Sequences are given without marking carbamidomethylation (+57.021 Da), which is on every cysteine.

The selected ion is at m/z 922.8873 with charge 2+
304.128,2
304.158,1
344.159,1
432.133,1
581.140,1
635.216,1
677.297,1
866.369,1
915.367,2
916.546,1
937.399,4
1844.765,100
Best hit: NSSDNDFKYPGNSDER - 60%
Explained peaks:
304.158	y2
677.297	y6
937.399	y8
1844.765	p

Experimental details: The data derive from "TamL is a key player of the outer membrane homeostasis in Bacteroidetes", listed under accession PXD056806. The origin of the sample is Flavobacterium johnsoniae. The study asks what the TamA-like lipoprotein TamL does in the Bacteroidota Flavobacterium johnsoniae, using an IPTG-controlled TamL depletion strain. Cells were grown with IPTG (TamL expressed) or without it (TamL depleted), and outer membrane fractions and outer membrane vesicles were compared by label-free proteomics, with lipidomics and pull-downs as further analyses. Protein cleavage by trypsin. Instrument: timsTOF Pro.